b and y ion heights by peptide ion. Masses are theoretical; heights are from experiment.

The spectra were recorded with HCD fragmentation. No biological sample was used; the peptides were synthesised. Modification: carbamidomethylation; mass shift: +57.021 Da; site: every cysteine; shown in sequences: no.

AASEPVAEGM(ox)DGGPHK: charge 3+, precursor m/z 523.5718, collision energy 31
143.081 24 b2
147.113 4 y1
230.114 9 b3
248.137 1 y5^2
284.172 1 y2
359.156 3 b4
381.224 1 y3
407.679 3 y8^2
438.246 1 y4
472.201 2 y9^2
495.267 7 y5
507.719 11 y10^2
555.277 3 b6
557.253 6 y11^2
605.780 100 y12^2
610.294 6 y6
626.314 2 b7
713.817 12 y14^2
749.336 3 y15^2
757.330 2 y7
814.351 10 y8
943.394 8 y9
1014.431 16 y10
1113.499 1 y11
1210.552 3 y12

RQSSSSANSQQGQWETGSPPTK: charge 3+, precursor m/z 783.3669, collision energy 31
147.113 3 y1
248.160 2 y2
285.167 3 b2
345.213 12 y3
352.670 2 b7^2
372.199 3 b3
409.691 6 b8^2
442.266 100 y4
453.207 16 b9^2
459.231 4 b4
501.748 3 y9^2
517.237 4 b10^2
529.298 7 y5
546.263 7 b5
581.266 11 b11^2
586.320 15 y6
609.777 10 b12^2
633.295 12 b6
658.318 2 y12^2
673.806 3 b13^2
687.367 32 y7
704.332 31 b7
765.863 2 y14^2
766.845 11 b14^2
816.410 27 y8
818.375 35 b8
831.367 5 b15^2
905.407 16 b9
953.917 1 b18^2
1002.489 38 y9
1033.466 26 b10
1130.548 6 y10
1161.524 12 b11
1187.569 29 y11
1218.546 7 b12
1315.628 11 y12
1346.604 12 b13
1443.686 1 y13

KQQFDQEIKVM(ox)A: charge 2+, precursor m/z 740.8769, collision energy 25
237.090 68 y2
257.161 17 b2
336.159 61 y3
385.219 16 b3
452.712 3 b7^2
464.254 69 y4
532.288 10 b4
573.301 9 b9^2
577.338 27 y5
612.800 3 y10^2
622.835 100 b10^2
647.315 58 b5
676.829 21 y11^2
696.353 65 b11^2
706.380 12 y6
775.373 8 b6
834.439 21 y7
904.416 27 b7
949.466 13 y8
1017.500 64 b8
1096.534 17 y9
1145.595 32 b9
1224.593 18 y10
1244.663 19 b10
1352.651 4 y11

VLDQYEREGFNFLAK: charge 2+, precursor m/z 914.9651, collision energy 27
147.113 36 y1
213.160 9 b2
218.150 75 y2
328.187 5 b3
331.234 32 y3
478.302 17 y4
592.345 14 y5
619.296 6 b10^2
619.309 6 b5
676.318 65 b11^2
748.351 6 b6
749.852 96 b12^2
751.375 100 y12^2
796.435 15 y7
806.394 21 b13^2
808.889 33 y13^2
865.431 24 y14^2
904.452 17 b7
1033.495 19 b8
1081.579 16 y9
1237.585 13 b10
1351.628 23 b11
1498.696 30 b12
1611.780 26 b13
1682.817 18 b14

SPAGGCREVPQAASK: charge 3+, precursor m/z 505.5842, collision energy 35
147.113 14 y1
185.092 24 b2
234.145 14 y2
256.129 7 b3
301.169 3 y6^2
305.182 5 y3
376.219 7 y4
457.711 4 b9^2
506.237 20 b10^2
570.267 7 b11^2
573.290 3 y10^2
601.330 17 y6
601.801 7 y11^2
630.312 62 y12^2
665.830 100 y13^2
714.357 12 y14^2

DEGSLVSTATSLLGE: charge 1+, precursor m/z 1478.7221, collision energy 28
148.060 1 y1
205.082 2 y2
245.077 5 b2
302.098 12 b3
318.166 8 y3
389.130 16 b4
431.250 7 y4
502.214 41 b5
518.282 5 y5
601.283 100 b6
619.330 10 y6
688.315 34 b7
690.367 8 y7
789.362 22 b8
791.415 9 y8
860.400 67 b9
878.447 17 y9
961.447 42 b10
977.515 4 y10
1048.479 17 b11
1161.563 20 b12
1274.647 17 b13
1331.669 5 b14